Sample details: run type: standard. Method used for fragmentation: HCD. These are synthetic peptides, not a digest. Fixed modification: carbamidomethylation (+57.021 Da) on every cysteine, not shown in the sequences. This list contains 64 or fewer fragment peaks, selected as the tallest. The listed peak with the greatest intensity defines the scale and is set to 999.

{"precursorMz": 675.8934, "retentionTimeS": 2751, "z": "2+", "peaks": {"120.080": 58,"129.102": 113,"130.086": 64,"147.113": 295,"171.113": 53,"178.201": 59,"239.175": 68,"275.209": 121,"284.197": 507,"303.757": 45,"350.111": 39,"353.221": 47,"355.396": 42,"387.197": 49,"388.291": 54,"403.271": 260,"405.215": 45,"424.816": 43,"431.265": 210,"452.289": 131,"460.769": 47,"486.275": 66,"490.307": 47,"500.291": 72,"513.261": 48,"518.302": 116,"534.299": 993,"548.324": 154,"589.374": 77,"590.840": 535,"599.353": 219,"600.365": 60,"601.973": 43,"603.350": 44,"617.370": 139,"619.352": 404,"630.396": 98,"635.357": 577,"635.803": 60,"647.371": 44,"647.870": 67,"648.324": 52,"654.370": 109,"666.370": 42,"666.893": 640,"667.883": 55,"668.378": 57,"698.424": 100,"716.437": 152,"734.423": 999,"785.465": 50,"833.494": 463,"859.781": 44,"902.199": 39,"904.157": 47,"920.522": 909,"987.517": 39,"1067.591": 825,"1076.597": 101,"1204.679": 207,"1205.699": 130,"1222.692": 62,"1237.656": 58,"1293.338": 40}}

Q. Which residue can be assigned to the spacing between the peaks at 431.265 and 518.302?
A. Between the peaks lies a gap of 87.037, matching serine (S), for which the residue mass is 87.032.

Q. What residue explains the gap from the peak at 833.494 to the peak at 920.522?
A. The gap amounts to 87.028; the matching residue is serine (S) at residue mass 87.032.

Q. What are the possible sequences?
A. LGIFSVVSCLKK [0.99]

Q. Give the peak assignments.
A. F immonium 120.080 | y(1)-H2O 129.102 | y(1)-NH3 130.086 | y(1) 147.113 | b(2) 171.113 | y(2) 275.209 | b(3) 284.197 | y(3) 388.291 | a(4) 403.271 | int GIFS 405.215 | b(4) 431.265 | y(8)^2 460.769 | a(5) 490.307 | b(5)-H2O 500.291 | b(5) 518.302 | y(9)^2 534.299 | y(4) 548.324 | a(6) 589.374 | y(10)^2 590.840 | b(6)-H2O 599.353 | b(6) 617.370 | y(11)^2 619.352 | y(5) 635.357 | p-H2O^2 666.893 | b(7)-H2O 698.424 | b(7) 716.437 | y(6) 734.423 | b(8)-H2O 785.465 | y(7) 833.494 | y(8) 920.522 | y(9) 1067.591 | b(10) 1076.597 | b(11) 1204.679